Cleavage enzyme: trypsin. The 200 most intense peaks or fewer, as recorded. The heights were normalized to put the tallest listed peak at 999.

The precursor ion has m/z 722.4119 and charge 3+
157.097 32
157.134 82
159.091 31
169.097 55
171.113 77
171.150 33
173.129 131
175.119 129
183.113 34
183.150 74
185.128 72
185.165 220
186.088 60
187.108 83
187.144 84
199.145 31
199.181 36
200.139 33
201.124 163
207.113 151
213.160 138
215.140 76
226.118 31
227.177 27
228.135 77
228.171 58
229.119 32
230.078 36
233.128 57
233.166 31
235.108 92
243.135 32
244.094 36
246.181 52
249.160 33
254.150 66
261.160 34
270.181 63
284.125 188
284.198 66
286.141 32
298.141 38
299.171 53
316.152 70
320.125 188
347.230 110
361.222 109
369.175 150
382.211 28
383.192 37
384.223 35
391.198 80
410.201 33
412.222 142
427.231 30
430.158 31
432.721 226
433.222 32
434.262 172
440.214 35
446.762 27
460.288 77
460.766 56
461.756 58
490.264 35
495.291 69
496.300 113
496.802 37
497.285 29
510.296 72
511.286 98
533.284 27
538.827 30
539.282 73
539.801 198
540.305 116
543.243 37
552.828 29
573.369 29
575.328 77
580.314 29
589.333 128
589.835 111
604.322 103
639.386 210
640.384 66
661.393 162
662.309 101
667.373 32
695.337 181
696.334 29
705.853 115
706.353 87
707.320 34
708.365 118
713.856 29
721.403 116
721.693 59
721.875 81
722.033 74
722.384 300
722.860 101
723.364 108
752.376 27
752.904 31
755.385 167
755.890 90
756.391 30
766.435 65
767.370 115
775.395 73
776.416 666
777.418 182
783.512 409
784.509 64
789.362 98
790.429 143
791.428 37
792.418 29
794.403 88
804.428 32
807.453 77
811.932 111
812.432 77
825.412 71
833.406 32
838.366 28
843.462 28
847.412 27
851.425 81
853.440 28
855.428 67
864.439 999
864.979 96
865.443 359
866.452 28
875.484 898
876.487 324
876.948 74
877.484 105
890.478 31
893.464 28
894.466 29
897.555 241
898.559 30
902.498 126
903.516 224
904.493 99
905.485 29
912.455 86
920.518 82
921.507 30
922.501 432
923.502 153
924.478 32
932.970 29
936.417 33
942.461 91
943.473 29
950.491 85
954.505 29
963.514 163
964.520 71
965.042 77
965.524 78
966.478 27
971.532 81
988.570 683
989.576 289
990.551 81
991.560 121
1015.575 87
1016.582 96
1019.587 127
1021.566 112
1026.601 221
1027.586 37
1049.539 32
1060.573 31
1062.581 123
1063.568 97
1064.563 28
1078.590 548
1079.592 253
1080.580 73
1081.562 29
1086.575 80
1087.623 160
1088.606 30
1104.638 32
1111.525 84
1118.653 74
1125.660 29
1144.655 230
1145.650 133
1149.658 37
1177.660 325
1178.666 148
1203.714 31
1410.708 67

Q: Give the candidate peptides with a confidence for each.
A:
1. KVPSGGLPADVGVIVDNISTVK (confidence 99%)

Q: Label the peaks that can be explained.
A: 228.135 is internal GGL, 228.171 is b2, 246.181 is y2, 270.181 is internal GVI, 284.125 is internal PAD, 286.141 is internal ADV, 347.230 is y3, 383.192 is internal PADV, 412.222 is internal PSGGL, 434.262 is y4, 440.214 is internal PADVG, 461.756 is b10^2, 511.286 is b11^2, 539.282 is internal PADVGV, 539.801 is b12^2, 540.305 is b12^2+i, 589.333 is b13^2, 589.835 is b13^2+i, 639.386 is b7, 640.384 is b7+i, 661.393 is y6, 776.416 is y7, 777.418 is y7+i, 875.484 is y8, 876.487 is y8+i, 877.484 is y8+2i, 904.493 is b10-H2O, 905.485 is b10-NH3, 922.501 is b10, 923.502 is b10+i, 971.532 is y9-NH3, 988.570 is y9, 989.576 is y9+i, 1021.566 is b11, 1060.573 is b12-H2O, 1078.590 is b12, 1079.592 is b12+i, 1144.655 is y11, 1145.650 is y11+i, 1149.658 is a13, 1177.660 is b13, 1178.666 is b13+i